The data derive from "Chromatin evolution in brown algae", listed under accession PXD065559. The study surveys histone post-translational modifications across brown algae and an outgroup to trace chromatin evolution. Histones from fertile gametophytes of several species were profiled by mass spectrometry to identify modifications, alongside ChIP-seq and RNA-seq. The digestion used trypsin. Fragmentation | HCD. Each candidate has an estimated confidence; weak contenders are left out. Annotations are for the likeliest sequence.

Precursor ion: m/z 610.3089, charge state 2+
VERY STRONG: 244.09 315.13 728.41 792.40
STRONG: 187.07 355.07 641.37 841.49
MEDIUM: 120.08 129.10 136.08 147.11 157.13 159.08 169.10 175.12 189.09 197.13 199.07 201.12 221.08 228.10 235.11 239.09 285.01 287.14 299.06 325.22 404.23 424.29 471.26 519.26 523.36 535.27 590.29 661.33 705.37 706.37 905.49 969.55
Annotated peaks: y1 at 175.12; y4 at 535.27; y6 at 705.37; y7 at 792.40; y8 at 905.49; b2 at 187.07; b3 at 244.09; b4 at 315.13; y6-CH4SO at 641.37; y7-CH4SO at 728.41; y8-CH4SO at 841.49; y10-CH4SO at 969.55; a2 at 159.08; a4 at 287.14; int. IS at 201.12
Best match: DAGAISGLNVM(ox)R, probability 0.99
Modifications: oxidation on M11 | Precursor mass error: +0.5 ppm | Matched intensity: 66% | Cleavages seen: 7 of 11 | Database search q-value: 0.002 | Source protein: Heat shock protein 70 (B6VD12) | Neutral mass: 1218.603 Da | Order not shown by the fragments: D1-A2, G7-L8, N9-M11